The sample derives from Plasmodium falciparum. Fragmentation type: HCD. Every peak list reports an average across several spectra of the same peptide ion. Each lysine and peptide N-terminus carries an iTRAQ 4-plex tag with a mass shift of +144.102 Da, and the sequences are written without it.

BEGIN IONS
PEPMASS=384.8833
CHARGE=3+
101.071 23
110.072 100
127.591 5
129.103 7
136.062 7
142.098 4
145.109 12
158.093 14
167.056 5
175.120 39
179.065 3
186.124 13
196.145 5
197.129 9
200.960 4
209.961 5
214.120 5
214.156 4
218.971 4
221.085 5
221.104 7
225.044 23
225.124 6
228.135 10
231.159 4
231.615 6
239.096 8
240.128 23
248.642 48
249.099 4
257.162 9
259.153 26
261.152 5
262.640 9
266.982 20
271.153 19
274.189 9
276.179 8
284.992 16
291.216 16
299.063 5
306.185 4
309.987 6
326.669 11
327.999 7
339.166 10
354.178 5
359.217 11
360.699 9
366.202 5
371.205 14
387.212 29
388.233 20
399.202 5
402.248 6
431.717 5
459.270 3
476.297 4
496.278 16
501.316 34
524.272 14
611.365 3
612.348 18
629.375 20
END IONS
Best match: NQHQLNVR (0.99)
Modifications: only the fixed ones | Elemental formula: C45[13C]3H81N18[15N]O14 | Calculated mass: 1151.6281 Da | Matched intensity: 57%
Marked peaks:
| m/z | ion |
|---|---|
| 110.072 | imm. H |
| 175.120 | y1 |
| 501.316 | y4 |
| 387.212 | b2 |
| 259.153 | b1 |
| 101.071 | imm. Q |
| 388.233 | y3 |
| 629.375 | y5 |
| 612.348 | y5-NH3 |
| 496.278 | a3 |
| 158.093 | y1-NH3 |
| 371.205 | y3-NH3 |
| 524.272 | b3 |
| 186.124 | int. NV-CO |
| 145.109 | cleaved tag |
| 326.669 | b4++ |
| 359.217 | a2 |
| 228.135 | int. LN |
| 257.162 | y2-NH3 |
| 262.640 | b3++ |
| 274.189 | y2 |
| 214.120 | int. NV |
| 431.717 | b6-NH3++ |
| 231.159 | a1 |